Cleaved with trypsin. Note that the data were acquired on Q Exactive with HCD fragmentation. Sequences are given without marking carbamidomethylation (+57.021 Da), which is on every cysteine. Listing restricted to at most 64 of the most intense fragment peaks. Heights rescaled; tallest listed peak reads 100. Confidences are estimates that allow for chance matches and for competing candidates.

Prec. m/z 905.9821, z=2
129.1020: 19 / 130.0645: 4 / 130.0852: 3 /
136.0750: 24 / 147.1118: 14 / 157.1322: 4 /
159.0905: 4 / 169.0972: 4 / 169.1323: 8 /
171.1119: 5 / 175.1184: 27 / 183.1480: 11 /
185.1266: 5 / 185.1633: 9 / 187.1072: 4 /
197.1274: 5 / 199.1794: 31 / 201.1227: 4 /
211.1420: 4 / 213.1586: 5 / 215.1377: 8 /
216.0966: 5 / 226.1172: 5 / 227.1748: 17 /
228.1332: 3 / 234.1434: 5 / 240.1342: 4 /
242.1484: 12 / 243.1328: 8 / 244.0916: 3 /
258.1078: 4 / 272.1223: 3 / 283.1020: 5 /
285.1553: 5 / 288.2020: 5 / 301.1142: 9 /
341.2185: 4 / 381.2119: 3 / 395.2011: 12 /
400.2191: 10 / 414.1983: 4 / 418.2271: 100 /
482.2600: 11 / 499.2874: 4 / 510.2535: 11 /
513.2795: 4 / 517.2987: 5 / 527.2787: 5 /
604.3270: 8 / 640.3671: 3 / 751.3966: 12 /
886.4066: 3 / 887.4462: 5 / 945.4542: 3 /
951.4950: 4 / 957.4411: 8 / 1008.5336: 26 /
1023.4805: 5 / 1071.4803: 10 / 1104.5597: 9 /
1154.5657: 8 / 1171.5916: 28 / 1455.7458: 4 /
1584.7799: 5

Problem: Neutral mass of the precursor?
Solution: The expression (m/z − 1.00728) × 2 evaluates to 1809.950 Da.

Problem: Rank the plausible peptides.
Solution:
1. LLEGNLYGSLFSVPSSK (0.99)

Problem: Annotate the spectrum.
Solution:
ion	m/z
y1-H2O	129.1020
y1-NH3	130.0852
immonium Y	136.0750
y1	147.1118
int(SV-H2O)	169.0972
int(VP-CO)	169.1323
int(SV)	187.1072
int(VP)	197.1274
a2	199.1794
int(SL)	201.1227
int(LE-CO)	215.1377
b2	227.1748
int(NL)	228.1332
y2	234.1434
int(LE)	243.1328
int(PSS)	272.1223
int(EGN-H2O)	283.1020
int(GNL)	285.1553
int(EGN)	301.1142
y4-H2O	400.2191
int(LEGN)	414.1983
y4	418.2271
y5-H2O	499.2874
b5-NH3	510.2535
y5	517.2987
b5	527.2787
y6	604.3270
b6	640.3671
y7	751.3966
y10	1008.5336
y11-NH3	1154.5657
y11	1171.5916
y14	1455.7458
y15	1584.7799

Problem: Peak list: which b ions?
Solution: b2, b5 and b6.

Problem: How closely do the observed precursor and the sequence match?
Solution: The deviation from the calculated m/z of 905.9829 is -0.9 ppm.